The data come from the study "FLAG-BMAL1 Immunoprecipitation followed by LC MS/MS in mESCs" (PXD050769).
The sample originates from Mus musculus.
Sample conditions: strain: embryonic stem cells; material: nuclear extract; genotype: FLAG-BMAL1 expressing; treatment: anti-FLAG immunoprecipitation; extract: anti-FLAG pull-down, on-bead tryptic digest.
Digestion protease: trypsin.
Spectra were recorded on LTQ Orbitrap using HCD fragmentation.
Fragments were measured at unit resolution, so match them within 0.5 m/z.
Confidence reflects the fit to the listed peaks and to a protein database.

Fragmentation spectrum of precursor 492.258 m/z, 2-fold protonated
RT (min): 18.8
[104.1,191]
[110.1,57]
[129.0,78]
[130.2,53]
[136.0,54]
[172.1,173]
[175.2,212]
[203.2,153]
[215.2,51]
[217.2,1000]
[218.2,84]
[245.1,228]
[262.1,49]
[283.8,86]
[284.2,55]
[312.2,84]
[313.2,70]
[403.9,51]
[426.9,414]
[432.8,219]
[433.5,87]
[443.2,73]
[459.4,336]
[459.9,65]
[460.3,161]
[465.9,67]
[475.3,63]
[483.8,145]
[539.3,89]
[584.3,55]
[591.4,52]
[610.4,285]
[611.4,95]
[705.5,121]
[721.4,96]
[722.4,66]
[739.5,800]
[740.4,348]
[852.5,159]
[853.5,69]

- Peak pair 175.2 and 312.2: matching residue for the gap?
  A difference of 137.0 is observed; it matches histidine (H), residue mass 137.1.

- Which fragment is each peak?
  y1 +R = 175.2; y2 +H = 312.2; y4 +NI = 539.3; y5 +A = 610.4; y6 +E = 739.5; y7 +I = 852.5; y7 2+ = 426.9; b2 +MI = 245.1; y6-H2O = 721.4; a2 = 217.2; imm. H = 110.1; y5 isotope = 611.4; y6 isotope = 740.4; y7 isotope = 853.5

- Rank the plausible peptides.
  MIEANIHR, very high, 99%

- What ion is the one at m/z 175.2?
  m/z 175.2, ion y1, the last residue (R), charge 1+.

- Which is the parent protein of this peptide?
  Circadian locomoter output cycles protein kaput (Clock, O08785), residues 536 to 543.